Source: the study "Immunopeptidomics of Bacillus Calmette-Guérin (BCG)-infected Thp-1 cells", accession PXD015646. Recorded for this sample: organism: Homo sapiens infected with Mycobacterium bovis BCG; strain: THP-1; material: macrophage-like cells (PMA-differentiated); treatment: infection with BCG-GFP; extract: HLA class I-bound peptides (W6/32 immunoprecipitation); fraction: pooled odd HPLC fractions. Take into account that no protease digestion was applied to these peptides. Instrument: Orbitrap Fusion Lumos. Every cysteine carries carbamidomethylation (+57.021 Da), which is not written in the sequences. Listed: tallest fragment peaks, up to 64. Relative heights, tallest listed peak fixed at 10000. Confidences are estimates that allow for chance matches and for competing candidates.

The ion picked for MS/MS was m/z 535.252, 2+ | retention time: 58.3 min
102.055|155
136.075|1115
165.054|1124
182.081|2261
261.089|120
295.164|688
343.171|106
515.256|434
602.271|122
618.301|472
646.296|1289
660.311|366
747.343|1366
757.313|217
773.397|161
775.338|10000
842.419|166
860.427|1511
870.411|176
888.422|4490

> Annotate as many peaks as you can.
y1 +Y 182.081, y2 +L 295.164, b3 +DAR 343.171, b5 +AT 515.256, b6 +M 646.296, b7 +E 775.338, b8 +L 888.422, b8-H2O 870.411, a6 618.301, a7 747.343, a8 860.427, int. ME 261.089, Imm-E 102.055, Imm-Y 136.075

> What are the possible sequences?
DARATMELY
Confidence: near certain, 99%

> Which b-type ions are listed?
b3, b5, b6, b7 and b8.

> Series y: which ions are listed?
y1 and y2.

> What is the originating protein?
Interferon-stimulated gene 20 kDa protein (ISG20, Q96AZ6, Homo sapiens), residues 154 to 162.